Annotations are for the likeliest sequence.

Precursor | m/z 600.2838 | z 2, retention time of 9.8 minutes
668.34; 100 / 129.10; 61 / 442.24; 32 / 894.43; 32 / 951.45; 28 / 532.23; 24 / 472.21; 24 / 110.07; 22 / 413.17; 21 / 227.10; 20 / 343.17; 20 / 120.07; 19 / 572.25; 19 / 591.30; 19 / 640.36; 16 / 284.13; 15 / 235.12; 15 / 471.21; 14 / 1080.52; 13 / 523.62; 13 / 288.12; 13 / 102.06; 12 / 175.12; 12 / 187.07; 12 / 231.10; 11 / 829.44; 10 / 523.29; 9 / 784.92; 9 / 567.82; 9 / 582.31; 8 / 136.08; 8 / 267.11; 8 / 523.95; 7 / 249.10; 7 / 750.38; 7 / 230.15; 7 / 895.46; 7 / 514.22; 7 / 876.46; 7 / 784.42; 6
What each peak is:
- 120.07: y1 +T
- 532.23: y5
- 343.17: b3 +RAD
- 442.24: b4 +V
- 668.34: b6 +PE
- 894.43: b8 +PE
- 951.45: b9 +G
- 102.06: y1-H2O
- 231.10: y2-H2O
- 288.12: y3-H2O
- 514.22: y5-H2O
- 187.07: internal AD
- 227.10: internal PE
- 413.17: internal EPEG
Ranking: {"RADVPEPEGET": "secure, 99%"}
Error: +5.4 ppm; Matched intensity: 50%; Organism: Acididesulfobacillus acetoxydans; Observed mass: 1198.553 Da; Order not shown by the fragments: R1-D3, P5-E6, P7-E8

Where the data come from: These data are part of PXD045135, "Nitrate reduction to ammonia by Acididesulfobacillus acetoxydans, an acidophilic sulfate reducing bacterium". This one is from Acididesulfobacillus acetoxydans. Conditions of this sample: strain: DSM 29876; material: cells; medium: anoxic basal medium with glycerol and yeast extract; time: mid-exponential phase; treatment: nitrate as electron acceptor (20 mM nitrate). The protein sample was treated with trypsin for digestion. Recorded with HCD fragmentation (instrument: Orbitrap Exploris 480).